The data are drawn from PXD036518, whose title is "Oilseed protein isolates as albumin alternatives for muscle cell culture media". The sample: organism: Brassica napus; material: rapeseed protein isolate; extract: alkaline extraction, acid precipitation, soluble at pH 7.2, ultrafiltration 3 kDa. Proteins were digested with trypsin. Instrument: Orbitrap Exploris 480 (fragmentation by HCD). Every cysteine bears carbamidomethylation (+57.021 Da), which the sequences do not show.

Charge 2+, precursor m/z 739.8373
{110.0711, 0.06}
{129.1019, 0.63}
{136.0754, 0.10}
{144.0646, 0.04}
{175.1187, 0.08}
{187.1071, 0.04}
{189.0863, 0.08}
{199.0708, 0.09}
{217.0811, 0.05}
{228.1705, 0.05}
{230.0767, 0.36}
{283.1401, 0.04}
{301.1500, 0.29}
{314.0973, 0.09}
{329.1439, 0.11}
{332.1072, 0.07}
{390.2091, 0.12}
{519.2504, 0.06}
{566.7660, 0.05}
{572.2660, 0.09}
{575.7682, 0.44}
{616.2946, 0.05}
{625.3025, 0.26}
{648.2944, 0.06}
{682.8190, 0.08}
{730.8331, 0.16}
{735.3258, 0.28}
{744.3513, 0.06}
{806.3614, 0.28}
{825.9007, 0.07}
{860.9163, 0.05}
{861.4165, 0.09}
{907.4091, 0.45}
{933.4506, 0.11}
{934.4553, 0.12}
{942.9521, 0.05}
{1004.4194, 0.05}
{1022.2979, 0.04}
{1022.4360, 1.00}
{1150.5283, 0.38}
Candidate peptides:
- GGDVKDTASEESQR | 0.99
Chemical formula: C57H95N19O27 | Calculated monoisotopic mass: 1477.6645 Da | Matched intensity: 76% | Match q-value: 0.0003 | Taxon: Brassica napus | Precursor neutral mass: 1477.660 Da | Stretches of unproven order: S12-Q13
Explained peaks: 175.1187 [y(1)], 189.0863 [int(DT-CO)], 199.0708 [int(DT-H2O)], 217.0811 [int(DT)], 228.1705 [int(VK)], 230.0767 [b(3)], 301.1500 [a(4)], 329.1439 [b(4)], 390.2091 [y(3)], 519.2504 [y(4)], 566.7660 [y(10)-H2O++], 572.2660 [b(6)], 575.7682 [y(10)++], 616.2946 [y(11)-H2O++], 625.3025 [y(11)++], 648.2944 [y(5)], 682.8190 [y(12)++], 730.8331 [parent-H2O++], 735.3258 [y(6)], 744.3513 [b(8)], 806.3614 [y(7)], 907.4091 [y(8)], 1004.4194 [y(9)-H2O], 1022.4360 [y(9)], 1150.5283 [y(10)]